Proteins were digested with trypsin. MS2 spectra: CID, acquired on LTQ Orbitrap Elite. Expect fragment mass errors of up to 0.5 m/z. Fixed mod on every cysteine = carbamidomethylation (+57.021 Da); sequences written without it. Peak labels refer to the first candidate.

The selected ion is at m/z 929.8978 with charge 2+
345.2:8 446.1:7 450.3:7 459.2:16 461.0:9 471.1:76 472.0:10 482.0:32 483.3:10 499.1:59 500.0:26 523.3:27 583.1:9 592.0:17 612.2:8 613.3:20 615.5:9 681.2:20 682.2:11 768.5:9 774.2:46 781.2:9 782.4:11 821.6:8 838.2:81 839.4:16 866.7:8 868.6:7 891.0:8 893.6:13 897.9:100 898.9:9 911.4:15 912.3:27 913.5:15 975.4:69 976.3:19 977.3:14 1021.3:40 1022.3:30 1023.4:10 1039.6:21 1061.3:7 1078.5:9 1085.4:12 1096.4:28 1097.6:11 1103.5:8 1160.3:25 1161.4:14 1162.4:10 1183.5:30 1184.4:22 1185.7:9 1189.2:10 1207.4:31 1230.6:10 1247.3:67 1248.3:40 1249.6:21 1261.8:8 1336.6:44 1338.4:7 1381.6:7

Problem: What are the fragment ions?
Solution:
471.1 → a_4
482.0 → b_4-NH3
499.1 → b_4
500.0 → b_4+i
523.3 → y_5
612.2 → b_5
681.2 → b_6-H2O
774.2 → y_14^2
781.2 → y_7
838.2 → y_8
839.4 → y_8+i
975.4 → y_9
976.3 → y_9+i
1021.3 → b_9
1022.3 → b_9+i
1061.3 → b_10-NH3
1078.5 → b_10
1085.4 → y_10-H2O
1103.5 → y_10
1160.3 → y_11
1161.4 → y_11+i
1207.4 → b_11
1247.3 → y_12
1248.3 → y_12+i
1336.6 → b_12

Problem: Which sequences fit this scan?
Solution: [-17.0265]-QSNWLSGQHGEEGGSM[+15.9949]R
Certainty: 0.99

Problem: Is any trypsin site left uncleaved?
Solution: No, none.

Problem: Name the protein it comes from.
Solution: Uncharacterized protein YjeI (yjeI, P0AF70), residues 53 to 69.

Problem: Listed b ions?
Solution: b4, b5, b9, b10, b11 and b12.

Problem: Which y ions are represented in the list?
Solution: y5, y7, y8, y9, y10, y11, y12 and y14.